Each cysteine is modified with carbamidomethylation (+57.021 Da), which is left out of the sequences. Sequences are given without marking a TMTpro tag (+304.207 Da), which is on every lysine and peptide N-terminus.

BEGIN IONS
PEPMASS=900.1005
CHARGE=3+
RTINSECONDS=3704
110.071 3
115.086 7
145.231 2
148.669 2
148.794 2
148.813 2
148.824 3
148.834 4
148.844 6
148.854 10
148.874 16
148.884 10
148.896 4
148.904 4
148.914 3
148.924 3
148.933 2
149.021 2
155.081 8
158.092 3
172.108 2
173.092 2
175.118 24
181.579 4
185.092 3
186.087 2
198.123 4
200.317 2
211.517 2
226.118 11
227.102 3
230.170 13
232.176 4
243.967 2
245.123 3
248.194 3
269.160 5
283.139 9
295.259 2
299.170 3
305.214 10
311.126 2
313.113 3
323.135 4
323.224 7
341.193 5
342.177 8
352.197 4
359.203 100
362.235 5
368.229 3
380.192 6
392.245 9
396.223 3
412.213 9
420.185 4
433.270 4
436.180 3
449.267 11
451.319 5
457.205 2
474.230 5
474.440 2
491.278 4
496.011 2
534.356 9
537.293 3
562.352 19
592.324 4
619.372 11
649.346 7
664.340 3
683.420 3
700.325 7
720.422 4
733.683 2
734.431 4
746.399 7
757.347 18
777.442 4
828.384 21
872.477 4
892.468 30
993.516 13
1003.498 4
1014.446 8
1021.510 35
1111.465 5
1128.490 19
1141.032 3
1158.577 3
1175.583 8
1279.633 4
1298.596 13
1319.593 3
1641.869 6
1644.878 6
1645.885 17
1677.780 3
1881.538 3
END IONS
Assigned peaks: y1 175.118 | y3 359.203 | y4 474.230 | y6 700.325 | y7 757.347 | y8 828.384 | y10 1014.446 | y11 1128.490 | y13 1298.596 | y17 1677.780 | b1 392.245 | b2 449.267 | b3 562.352 | b4 619.372 | b5 720.422 | b6 777.442 | b7 892.468 | b8 1021.510 | b10 1175.583 | y1-NH3 158.092 | y2-NH3 245.123 | y3-H2O 341.193 | y3-NH3 342.177 | y4-NH3 457.205 | y11-NH3 1111.465 | b8-H2O 1003.498 | a3 534.356 | a8 993.516 | int. PG 155.081 | int. PS 185.092 | int. QG 186.087 | int. PQ-CO 198.123 | int. PQ 226.118 | int. EP 227.102 | int. GPQ 283.139 | int. QGL 299.170 | int. PGPQ 380.192 | int. PQGL 396.223 | cleaved tag 305.214
Proposed sequence: SGIGTGDEPGPQGLNGEAGPEDPSR, firm
Mods: only the fixed ones
Matched intensity: 63%
Bonds covered: 18 of 24
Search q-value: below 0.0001
Source protein: Protein phosphatase 1G (Ppm1g, Q61074)
Protein positions: 173-197
Residues the ladder does not order: P9-G10, P11-Q12, G13-L14, G16-E17, P20-E21, P23-S24

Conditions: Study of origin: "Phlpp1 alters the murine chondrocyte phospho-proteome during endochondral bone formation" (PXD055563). organism=Mus musculus. Conditions of this sample: material: chondrocytes; extract: total protein (unenriched); fraction: 09. Enzyme used for proteolysis: trypsin. Instrument: Orbitrap Fusion Lumos.